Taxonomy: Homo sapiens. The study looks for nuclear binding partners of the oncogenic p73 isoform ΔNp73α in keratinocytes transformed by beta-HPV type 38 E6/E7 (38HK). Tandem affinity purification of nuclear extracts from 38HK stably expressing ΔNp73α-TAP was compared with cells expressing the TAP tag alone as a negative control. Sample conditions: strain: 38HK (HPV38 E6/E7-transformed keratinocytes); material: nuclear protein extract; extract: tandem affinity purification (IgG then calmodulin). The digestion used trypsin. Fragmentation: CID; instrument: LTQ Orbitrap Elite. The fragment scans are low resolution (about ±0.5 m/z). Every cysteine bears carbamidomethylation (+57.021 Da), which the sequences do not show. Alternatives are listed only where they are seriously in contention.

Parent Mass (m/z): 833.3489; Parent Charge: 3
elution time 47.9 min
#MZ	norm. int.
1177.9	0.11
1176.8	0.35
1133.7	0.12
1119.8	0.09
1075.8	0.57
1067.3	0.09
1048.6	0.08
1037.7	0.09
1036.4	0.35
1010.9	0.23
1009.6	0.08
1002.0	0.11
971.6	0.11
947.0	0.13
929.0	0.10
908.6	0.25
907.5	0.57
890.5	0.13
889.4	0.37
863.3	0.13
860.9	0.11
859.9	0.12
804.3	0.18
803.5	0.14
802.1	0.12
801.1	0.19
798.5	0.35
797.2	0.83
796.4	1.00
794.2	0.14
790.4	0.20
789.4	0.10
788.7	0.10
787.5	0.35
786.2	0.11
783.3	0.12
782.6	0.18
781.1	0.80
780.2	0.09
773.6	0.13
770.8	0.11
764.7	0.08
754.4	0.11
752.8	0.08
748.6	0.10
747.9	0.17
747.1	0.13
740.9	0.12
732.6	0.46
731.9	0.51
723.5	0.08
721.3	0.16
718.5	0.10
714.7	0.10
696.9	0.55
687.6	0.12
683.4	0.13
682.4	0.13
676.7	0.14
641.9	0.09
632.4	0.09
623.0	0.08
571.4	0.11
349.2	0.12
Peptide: VTETSSHDIYEEAEADNEESDK
Match probability: 90%
Monoisotopic mass: 2497.0252 Da
Cleavages seen: 8 of 21
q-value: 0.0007
Protein: MAP7 domain-containing protein 3 (MAP7D3, Q8IWC1)
Residues: 732-753
Observed mass: 2497.025 Da
Order not fixed by the main ion series: V1-I9, E11-A13, A15-D16, N17-E18, S20-D21
Fragment matches: b14++ 796.4, b19++ 1075.8, y8 907.5, b13++ 731.9, b16++ 889.4, b14-H2O++ 787.5, b21++ 1176.8, y9 1036.4, y8 M+1 908.6, b18++ 1010.9, y6 721.3, y12++ 683.4, y3 349.2, y13++ 764.7, b11-H2O++ 623.0